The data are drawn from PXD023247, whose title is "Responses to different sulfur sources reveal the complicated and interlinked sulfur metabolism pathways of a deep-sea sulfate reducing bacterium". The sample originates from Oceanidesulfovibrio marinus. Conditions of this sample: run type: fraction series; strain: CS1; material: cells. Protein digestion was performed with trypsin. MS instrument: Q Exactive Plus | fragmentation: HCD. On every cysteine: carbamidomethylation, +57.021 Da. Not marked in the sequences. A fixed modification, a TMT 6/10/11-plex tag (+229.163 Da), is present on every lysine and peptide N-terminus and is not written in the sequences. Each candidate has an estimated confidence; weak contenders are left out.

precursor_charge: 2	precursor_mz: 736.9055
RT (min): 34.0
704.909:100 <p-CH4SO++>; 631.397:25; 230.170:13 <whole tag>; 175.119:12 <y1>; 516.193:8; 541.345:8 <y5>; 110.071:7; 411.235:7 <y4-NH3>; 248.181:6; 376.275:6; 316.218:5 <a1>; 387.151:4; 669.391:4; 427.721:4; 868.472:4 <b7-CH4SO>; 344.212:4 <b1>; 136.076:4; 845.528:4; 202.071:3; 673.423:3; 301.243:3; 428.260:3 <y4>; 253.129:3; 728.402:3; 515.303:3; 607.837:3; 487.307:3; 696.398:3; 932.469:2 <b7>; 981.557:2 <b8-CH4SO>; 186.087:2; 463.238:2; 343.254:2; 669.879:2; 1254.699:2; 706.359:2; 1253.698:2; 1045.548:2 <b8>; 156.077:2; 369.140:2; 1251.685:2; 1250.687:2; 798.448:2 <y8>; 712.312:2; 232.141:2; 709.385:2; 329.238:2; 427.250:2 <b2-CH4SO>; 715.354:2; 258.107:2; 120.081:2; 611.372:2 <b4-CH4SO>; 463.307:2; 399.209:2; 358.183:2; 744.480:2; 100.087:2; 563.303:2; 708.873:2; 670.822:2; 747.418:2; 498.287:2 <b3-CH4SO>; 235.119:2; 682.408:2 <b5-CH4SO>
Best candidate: NM(ox)ALAGELPGVR - probable, 90%
Modifications: oxidation on M2
Chemical formula: C60[13C]4H110N17[15N]O19S
Theoretical neutral mass: 1471.8020 Da
Error: -3.8 ppm
Intensity explained: 53%
Bonds covered: 5 of 11
Taxon: Oceanidesulfovibrio marinus
Measured neutral mass: 1471.796 Da